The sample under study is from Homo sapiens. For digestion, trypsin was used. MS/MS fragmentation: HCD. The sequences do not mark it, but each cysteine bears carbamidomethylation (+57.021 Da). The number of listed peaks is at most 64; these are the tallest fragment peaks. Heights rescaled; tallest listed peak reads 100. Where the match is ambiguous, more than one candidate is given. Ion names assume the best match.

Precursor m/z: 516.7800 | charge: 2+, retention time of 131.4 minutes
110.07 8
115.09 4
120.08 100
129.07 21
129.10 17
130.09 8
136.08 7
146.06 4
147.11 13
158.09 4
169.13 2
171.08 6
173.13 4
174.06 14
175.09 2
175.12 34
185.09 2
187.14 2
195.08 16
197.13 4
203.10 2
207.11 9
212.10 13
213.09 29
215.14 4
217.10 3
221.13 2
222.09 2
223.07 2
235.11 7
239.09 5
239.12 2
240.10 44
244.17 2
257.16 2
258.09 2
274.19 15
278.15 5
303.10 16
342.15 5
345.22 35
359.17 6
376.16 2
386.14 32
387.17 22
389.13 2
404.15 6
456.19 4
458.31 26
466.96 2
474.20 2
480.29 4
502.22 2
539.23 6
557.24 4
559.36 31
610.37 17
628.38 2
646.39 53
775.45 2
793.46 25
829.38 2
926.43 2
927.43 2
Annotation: {"175.12": "y1 +R", "274.19": "y2 +V", "345.22": "y3 +A", "458.31": "y4 +L", "559.36": "y5 +T", "646.39": "y6 +S", "793.46": "y7 +F", "240.10": "b2 +[Gln->pyro-Glu]-QQ", "387.17": "b3 +F", "474.20": "b4 +S", "158.09": "y1-NH3", "257.16": "y2-NH3", "628.38": "y6-H2O", "775.45": "y7-H2O", "222.09": "b2-H2O", "223.07": "b2-NH3", "456.19": "b4-H2O", "557.24": "b5-H2O", "212.10": "a2", "359.17": "a3", "187.14": "int. TL-CO", "197.13": "int. TL-H2O", "207.11": "int. FS-CO", "215.14": "int. TL", "217.10": "int. FS-H2O", "235.11": "int. FS", "120.08": "F immonium"}
Matches:
#1 [Gln->pyro-Glu]-QQFSTLAVR (high)
PTMs: cyclisation to pyroglutamate on the N-terminus | Chemical formula: C46H73N13O14 | Mass error: +5.3 ppm | Cleavages seen: 7 of 8 | Source protein: Glutamine and serine-rich protein 1 (QSER1, Q2KHR3) | Protein positions: 1163-1171